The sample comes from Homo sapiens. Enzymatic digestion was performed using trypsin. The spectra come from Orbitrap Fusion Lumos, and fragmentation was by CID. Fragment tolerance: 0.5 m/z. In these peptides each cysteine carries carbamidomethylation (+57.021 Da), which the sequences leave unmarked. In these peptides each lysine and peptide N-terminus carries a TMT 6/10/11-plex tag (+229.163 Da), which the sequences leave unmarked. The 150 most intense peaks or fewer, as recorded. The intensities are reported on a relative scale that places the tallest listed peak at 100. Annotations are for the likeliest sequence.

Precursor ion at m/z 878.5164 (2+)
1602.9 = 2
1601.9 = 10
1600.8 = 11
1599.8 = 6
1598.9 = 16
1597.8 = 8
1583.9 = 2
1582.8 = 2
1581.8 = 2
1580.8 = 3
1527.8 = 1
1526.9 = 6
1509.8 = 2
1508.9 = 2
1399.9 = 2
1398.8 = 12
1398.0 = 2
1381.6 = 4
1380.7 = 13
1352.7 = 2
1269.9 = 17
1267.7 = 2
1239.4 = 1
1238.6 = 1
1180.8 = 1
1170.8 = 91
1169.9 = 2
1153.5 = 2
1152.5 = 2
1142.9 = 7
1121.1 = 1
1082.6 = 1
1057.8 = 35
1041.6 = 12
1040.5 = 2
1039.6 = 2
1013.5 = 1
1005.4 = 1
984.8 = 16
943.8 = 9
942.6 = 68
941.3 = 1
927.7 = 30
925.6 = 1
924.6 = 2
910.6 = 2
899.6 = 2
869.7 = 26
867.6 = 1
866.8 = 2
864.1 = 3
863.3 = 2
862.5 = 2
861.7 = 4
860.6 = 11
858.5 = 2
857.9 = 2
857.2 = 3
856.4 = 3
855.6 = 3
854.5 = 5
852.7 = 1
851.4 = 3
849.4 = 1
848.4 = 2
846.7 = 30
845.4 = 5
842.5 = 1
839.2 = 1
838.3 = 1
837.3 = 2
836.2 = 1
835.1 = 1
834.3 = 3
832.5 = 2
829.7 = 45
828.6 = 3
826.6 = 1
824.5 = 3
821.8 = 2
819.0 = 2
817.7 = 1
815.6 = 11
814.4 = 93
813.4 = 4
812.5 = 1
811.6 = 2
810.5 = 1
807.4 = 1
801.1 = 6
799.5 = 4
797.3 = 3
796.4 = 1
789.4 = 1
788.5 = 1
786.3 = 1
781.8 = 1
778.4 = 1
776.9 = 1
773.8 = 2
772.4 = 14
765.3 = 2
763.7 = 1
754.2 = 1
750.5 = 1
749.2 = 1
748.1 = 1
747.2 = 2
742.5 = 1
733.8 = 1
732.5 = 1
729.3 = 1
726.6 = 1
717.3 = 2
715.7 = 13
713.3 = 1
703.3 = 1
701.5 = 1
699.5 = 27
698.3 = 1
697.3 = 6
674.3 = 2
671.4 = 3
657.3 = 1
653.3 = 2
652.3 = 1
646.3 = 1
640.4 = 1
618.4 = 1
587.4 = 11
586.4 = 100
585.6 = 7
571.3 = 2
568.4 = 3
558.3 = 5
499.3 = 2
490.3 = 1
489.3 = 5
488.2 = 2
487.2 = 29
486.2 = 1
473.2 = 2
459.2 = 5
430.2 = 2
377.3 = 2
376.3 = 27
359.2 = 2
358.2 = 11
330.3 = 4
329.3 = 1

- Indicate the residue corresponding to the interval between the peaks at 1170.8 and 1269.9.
  It works out to 99.1, which fits valine (V) (residue mass 99.1).

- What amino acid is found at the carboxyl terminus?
  Lysine, K.

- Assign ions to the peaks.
  586.4 is y3 or b3 | 814.4 is b5 | 1170.8 is y9 | 942.6 is y7 | 829.7 is y6 | 1057.8 is y8 | 927.7 is b6 | 487.2 is b2 | 699.5 is b4 | 376.3 is y1 | 869.7 is precursor-H2O 2+ | 1269.9 is y10 | 984.8 is b7 | 772.4 is y5 | 715.7 is y4 | 1380.7 is b11 | 1041.6 is b8 | 1398.8 is y11 | 815.6 is b5 13C | 358.2 is b1 | 943.8 is y7 13C | 558.3 is a3 | 489.3 is y2 | 459.2 is a2 | 1381.6 is b11 13C | 330.3 is a1 | 797.3 is b5-NH3 | 671.4 is a4 | 1399.9 is y11 13C | 1267.7 is b10 | 377.3 is y1 13C | 811.6 is y6-H2O | 924.6 is y7-H2O | 359.2 is b1 13C | 488.2 is b2 13C | 812.5 is y6-H2O 13C | 490.3 is y2 13C

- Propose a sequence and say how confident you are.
  - QEVIDLGGEPIK, firm, 99%

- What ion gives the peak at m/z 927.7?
  The signal at m/z 927.7 corresponds to b6, namely the first 6 residues (QEVIDL), charge 1+.